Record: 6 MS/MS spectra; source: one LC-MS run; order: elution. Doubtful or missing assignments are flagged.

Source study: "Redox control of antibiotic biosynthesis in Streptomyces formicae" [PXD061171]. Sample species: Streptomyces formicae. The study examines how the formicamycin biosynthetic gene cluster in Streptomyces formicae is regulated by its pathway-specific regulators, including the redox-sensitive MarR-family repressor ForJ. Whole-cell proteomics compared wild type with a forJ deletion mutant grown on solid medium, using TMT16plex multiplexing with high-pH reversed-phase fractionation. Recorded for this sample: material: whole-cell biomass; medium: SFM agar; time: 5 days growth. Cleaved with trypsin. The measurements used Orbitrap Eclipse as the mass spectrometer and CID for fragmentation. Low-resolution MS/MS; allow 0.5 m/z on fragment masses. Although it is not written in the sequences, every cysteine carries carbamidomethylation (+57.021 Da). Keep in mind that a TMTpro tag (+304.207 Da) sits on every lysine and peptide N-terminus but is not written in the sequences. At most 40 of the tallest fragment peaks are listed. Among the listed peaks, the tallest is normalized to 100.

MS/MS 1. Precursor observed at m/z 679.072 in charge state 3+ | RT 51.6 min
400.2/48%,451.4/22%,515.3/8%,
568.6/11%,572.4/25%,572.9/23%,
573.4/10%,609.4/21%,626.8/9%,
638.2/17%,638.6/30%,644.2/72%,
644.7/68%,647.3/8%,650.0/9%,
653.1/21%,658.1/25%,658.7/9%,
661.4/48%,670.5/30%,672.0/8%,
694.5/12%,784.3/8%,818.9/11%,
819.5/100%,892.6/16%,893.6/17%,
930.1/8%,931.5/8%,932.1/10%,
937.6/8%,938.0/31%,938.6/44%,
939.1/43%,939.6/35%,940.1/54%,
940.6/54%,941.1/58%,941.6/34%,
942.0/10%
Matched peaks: {"y1 +K": 451.4, "y4 +GSV": 694.5, "y6 +PT": 892.6, "y8++ +EN": 568.6, "b3++ +YKE": 515.3, "b4++ +N": 572.4}
Putative IDs: {"YKENPTGSVK": 0.65, "another sequence or form": 0.35}

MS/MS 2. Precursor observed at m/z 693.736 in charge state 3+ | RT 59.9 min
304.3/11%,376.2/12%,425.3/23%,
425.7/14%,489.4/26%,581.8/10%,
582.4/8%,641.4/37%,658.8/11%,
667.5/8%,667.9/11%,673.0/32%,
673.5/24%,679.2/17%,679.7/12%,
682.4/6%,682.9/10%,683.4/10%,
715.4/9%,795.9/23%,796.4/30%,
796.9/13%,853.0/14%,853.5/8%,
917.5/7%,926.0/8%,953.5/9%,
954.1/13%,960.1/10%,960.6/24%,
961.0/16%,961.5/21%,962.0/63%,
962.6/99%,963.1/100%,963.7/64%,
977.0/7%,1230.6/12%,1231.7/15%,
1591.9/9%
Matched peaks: {"y2++ +KR": 304.3, "y4++ +IE": 425.3, "y7++ +PTD": 581.8, "y9++ +TT": 682.9, "y11++ +PE": 796.4, "b1 +A": 376.2, "b2 +L": 489.4, "b4 +PE": 715.4, "b6 +TT": 917.5, "b9 +PTD": 1230.6, "b12++ +IEK": 953.5}
Putative IDs: {"ALPETTPTDIEKR": 0.99}
Intensity explained: 19%; Organism: Streptomyces formicae; Cleavage: one end was not made by the enzyme

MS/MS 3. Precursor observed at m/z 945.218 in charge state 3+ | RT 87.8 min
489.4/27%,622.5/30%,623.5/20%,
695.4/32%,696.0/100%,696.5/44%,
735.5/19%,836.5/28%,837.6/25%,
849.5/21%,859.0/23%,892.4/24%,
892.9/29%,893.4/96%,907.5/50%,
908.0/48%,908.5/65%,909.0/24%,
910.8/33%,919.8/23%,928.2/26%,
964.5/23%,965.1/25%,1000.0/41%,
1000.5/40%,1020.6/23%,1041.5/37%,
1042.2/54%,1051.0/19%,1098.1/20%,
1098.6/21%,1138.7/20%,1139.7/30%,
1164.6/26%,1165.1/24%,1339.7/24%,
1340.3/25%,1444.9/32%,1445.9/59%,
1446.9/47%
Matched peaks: {"y3 +NGK": 622.5, "y4 +L": 735.5, "y5 +T": 836.5, "y7 +LA": 1020.6, "y11": 1444.9, "b2 +IA": 489.4, "b7": 910.8, "b9 +EV": 1138.7, "b11++ +HN": 695.4, "b15++": 908.0, "b16++ +L": 964.5, "b17++ +A": 1000.0, "b19-NH3++ or b19-H2O++": 1098.1}
Putative IDs: {"IAPPAGVEVHNPDLVLATLNGK": 0.90}
Intensity explained: 27%; Organism: Streptomyces formicae; Cleavage: one end was not made by the enzyme

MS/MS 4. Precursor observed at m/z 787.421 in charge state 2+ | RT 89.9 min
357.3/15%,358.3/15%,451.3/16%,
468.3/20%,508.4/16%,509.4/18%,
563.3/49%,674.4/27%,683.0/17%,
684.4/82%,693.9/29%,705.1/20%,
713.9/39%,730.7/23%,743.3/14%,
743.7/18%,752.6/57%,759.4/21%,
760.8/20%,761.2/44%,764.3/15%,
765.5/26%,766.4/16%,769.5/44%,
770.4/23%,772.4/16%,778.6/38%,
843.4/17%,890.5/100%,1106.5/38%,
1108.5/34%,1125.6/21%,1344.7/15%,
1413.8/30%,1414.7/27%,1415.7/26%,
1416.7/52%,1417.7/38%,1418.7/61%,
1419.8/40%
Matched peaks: {"y7": 890.5, "y9 +TD": 1106.5, "b1 +Y": 468.3, "b3 +TD": 684.4, "b7": 1125.6, "b7++": 563.3, "b9++ +PW": 705.1, "b7-NH3": 1108.5, "precursor-H2O++": 778.6}
Putative IDs: {"YTDATIRPWF": 0.55, "another sequence or form": 0.45}

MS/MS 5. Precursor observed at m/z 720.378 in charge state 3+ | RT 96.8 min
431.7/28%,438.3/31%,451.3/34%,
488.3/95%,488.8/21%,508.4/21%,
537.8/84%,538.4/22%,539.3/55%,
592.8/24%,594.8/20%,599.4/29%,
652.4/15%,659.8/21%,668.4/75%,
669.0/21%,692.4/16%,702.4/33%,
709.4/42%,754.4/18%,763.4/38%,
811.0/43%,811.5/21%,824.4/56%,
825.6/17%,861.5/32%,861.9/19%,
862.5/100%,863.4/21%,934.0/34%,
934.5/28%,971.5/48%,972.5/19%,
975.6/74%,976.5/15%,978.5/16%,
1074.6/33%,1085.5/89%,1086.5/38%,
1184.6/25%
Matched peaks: {"y1 +K": 451.3, "y2 +G": 508.4, "y4 +SG": 652.4, "b5": 861.5, "b6++ +D": 488.8}
Putative IDs: {"QVEEADAWDGTSGGK picked at isotope +1": 0.65, "TQGTETVRRASSEEFR picked at isotope +1": 0.15, "another sequence or form": 0.20}
Another sequence also explains some of the peaks.

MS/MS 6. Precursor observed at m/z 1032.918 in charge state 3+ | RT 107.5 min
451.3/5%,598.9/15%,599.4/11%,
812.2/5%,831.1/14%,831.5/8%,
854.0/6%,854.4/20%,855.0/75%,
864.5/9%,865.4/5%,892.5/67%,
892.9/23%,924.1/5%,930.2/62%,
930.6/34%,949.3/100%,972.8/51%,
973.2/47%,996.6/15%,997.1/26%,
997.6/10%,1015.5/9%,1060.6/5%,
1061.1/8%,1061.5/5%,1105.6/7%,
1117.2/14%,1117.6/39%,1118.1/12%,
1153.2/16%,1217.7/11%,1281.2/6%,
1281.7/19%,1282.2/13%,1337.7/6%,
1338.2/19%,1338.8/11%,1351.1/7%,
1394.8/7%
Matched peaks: {"y9": 864.5, "y12 +GAI": 1105.6, "b6++": 598.9, "b11++": 854.4, "b14++ +GDI": 996.6, "b16++ +GA": 1061.1, "b17++ +I": 1117.6, "b21++": 1281.7, "b22++ +L": 1338.2}
Putative IDs: {"KAGFALPVDQAGDIGAIAEGALLGAY": 0.85, "another sequence or form": 0.15}
Intensity explained: 18%; Organism: Streptomyces formicae; Cleavage: one end was not made by the enzyme